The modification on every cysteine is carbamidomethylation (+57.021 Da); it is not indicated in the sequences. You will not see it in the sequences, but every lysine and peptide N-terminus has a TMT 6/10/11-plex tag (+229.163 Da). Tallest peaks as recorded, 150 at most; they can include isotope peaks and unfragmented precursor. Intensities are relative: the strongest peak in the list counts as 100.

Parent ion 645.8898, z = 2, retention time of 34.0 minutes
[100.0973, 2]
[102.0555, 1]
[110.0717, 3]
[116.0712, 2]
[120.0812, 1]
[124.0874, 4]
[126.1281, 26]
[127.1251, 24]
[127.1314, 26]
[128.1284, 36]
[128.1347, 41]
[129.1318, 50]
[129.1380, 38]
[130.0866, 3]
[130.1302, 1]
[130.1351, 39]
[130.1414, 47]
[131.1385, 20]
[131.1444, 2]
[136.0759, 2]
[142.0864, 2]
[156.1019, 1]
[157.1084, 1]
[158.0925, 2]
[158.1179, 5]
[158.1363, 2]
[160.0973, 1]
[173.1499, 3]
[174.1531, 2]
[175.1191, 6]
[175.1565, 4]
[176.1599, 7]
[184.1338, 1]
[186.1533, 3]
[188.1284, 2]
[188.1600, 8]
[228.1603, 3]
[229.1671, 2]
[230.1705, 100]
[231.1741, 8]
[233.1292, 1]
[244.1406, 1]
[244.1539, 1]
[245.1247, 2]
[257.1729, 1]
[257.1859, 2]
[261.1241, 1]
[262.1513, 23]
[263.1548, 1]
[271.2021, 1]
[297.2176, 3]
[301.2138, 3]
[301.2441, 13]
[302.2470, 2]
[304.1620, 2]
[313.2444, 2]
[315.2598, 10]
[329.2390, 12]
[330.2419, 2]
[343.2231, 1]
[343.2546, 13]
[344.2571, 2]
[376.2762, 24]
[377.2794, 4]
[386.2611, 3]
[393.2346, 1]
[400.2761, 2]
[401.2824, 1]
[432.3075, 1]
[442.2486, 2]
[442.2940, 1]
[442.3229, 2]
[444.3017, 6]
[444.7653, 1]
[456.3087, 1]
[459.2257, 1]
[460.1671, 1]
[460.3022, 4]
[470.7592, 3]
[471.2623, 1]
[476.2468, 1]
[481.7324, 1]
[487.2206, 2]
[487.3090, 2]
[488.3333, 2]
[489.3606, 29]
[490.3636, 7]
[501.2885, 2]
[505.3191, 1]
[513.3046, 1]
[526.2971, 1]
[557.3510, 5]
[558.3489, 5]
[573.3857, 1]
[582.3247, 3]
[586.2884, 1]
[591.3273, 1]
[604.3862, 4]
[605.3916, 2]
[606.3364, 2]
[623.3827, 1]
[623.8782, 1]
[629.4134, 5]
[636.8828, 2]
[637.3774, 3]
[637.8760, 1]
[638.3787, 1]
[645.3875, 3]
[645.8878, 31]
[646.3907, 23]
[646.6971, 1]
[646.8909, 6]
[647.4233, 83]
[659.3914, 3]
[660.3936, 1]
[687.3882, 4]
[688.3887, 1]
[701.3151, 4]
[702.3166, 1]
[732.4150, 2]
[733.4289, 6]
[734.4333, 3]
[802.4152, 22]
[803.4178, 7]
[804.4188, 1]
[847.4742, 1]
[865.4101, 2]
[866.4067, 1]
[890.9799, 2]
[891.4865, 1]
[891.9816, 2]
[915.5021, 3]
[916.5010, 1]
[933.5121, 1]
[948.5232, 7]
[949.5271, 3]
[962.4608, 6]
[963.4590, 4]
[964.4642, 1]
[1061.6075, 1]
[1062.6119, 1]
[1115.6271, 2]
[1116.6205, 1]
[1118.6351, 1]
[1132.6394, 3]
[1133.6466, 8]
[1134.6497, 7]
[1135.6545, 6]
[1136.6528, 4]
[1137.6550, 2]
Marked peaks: Imm-E 102.06 | reporter 126.13 | reporter 127.13 | reporter 127.13 | reporter 128.13 | reporter 128.13 | reporter 129.13 | reporter 129.14 | reporter 130.13 | reporter 130.14 | reporter 130.14 | reporter 131.14 | reporter 131.14 | intact tag 230.17 | intact tag isotope 231.17 | a1 315.26 | b1 343.25 | b1 isotope 344.26 | y1 376.28 | y1 isotope 377.28 | b2 444.30 | int(TNED) 460.17 | y2 489.36 | y2 isotope 490.36 | b3 558.35 | y3 604.39 | y3 isotope 605.39 | precursor-18^2+ 636.88 | precursor-17^2+ 637.38 | precursor-17^2+ isotope 637.88 | precursor-17^2+ 2nd isotope 638.38 | precursor^2+ 645.89 | precursor^2+ isotope 646.39 | precursor^2+ 2nd isotope 646.89 | a4 659.39 | a4 isotope 660.39 | b4 687.39 | b4 isotope 688.39 | y4 733.43 | y4 isotope 734.43 | b5 802.42 | b5 isotope 803.42 | b5 2nd isotope 804.42 | y5 847.47 | b6 915.50 | b6 isotope 916.50 | y6 948.52 | y6 isotope 949.53
Suggested sequence: LTNEDIK [98%]
PTMs: only the fixed ones
Elemental formula: C51[13C]8H101N11[15N]2O18
Intensity explained: 67%
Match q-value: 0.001
From protein: CDKN2A-interacting protein (Cdkn2aip, Q8BI72)
Protein positions: 411-417
Species: Mus musculus
Neutral mass: 1289.765 Da
Stretches of unproven order: none

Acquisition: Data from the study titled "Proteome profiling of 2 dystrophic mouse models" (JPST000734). Sampled organism(s): Mus musculus. The digestion used trypsin. Instrument used: Q Exactive. Fragmentation used: HCD.